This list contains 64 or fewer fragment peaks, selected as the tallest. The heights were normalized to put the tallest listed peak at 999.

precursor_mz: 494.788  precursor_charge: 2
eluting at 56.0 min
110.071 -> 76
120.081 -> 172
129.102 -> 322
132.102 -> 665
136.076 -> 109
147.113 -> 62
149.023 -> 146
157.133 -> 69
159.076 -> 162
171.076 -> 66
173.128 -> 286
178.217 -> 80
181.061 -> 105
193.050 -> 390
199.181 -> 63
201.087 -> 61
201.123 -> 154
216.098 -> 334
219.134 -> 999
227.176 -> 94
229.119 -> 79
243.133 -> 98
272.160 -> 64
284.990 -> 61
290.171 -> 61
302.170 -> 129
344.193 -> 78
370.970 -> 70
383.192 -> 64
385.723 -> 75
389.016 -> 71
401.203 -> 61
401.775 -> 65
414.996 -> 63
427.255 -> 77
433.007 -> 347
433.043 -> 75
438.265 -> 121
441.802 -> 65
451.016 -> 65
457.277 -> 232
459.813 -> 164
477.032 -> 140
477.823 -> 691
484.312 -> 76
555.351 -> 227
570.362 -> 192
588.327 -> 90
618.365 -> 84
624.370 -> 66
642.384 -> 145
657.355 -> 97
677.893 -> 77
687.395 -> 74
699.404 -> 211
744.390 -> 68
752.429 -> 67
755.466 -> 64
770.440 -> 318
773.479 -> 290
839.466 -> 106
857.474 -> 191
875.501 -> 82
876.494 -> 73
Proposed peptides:
1. SQKLLEASL (confidence 0.99)
Share of listed intensity explained: 48%
Bond coverage: 7 of 8
Protein: BSD domain-containing protein 1 (BSDC1, Q9NW68)
Observed mass: 987.561 Da
Annotated peaks: 132.102 (y1); 219.134 (y2); 290.171 (y3); 773.479 (y7); 216.098 (b2); 344.193 (b3); 457.277 (b4); 570.362 (b5); 699.404 (b6); 770.440 (b7); 385.723 (b7^2); 857.474 (b8); 201.123 (y2-H2O); 272.160 (y3-H2O); 401.203 (y4-H2O); 755.466 (y7-H2O); 752.429 (b7-H2O); 839.466 (b8-H2O); 159.076 (AS internal); 199.181 (LL-CO internal); 201.087 (EA internal); 227.176 (LL internal); 243.133 (LE internal); 427.255 (LLEA internal); 484.312 (KLLE internal)

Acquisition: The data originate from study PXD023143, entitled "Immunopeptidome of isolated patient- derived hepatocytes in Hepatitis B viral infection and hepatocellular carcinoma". The sample was sourced from Homo sapiens. Experimental condition: extract: HLA-I bound peptides (immunoprecipitation). Protease digestion: not performed. Instrument = Orbitrap Fusion Lumos; fragmentation = HCD.